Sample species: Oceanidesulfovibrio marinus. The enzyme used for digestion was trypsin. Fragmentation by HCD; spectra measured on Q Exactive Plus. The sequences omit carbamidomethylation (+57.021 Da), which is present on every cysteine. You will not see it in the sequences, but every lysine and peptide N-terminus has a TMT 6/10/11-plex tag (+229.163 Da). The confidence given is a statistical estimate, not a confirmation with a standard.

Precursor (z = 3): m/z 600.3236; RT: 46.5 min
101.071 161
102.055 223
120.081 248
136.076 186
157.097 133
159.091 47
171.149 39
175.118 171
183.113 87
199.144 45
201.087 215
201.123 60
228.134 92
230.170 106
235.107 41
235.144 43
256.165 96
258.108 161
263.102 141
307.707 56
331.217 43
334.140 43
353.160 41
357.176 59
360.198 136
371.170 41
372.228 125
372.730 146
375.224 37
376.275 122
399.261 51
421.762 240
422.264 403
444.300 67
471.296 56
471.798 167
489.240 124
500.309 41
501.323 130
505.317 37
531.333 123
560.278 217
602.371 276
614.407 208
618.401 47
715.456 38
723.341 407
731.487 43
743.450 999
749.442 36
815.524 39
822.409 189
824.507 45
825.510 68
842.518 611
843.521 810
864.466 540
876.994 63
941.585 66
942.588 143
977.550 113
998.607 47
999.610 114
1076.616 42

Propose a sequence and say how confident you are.
STLAFDIVYAEGQR - 0.98

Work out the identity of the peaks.
175.118 y1+, 360.198 y3+, 489.240 y4+, 560.278 y5+, 723.341 y6+, 822.409 y7+, 531.333 b3+, 602.371 b4+, 749.442 b5+, 864.466 b6+, 977.550 b7+, 1076.616 b8+, 258.108 int. AEG, 334.140 int. AFD, 101.071 immonium Q, 102.055 immonium E, 120.081 immonium F, 136.076 immonium Y, 230.170 intact tag